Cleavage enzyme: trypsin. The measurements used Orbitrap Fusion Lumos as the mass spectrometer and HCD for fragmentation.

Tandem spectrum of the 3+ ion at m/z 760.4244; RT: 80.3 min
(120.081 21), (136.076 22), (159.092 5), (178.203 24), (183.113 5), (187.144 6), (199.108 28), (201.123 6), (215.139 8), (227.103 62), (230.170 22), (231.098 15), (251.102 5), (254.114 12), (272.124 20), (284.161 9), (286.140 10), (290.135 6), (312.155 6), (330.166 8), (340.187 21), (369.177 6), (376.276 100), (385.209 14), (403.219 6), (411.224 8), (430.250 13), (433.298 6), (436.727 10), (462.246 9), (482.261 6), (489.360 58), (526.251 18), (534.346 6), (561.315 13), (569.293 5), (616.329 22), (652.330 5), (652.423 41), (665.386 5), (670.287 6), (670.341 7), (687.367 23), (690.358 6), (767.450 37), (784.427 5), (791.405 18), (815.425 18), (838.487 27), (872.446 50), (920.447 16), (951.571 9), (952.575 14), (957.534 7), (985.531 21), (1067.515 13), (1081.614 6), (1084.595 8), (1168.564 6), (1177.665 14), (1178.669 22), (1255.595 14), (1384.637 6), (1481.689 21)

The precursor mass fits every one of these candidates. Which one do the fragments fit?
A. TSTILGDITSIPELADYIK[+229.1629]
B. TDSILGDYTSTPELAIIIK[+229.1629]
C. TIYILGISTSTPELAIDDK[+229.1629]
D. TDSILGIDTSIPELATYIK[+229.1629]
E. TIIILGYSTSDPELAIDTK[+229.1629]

A fits best.

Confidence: secure
Peaks accounted for: imm Y 136.076; intact tag 230.170; b3-H2O 272.124; LGD internal 286.140; b3 290.135; DIT-H2O internal 312.155; DIT internal 330.166; IPE internal 340.187; y1 376.276; b4-H2O 385.209; b4 403.219; PELA internal 411.224; y2 489.360; PELAD internal 526.251; y3 652.423; b7-H2O 670.341; y4 767.450; y5 838.487; y6 951.571; b11-H2O 1084.595; y8 1177.665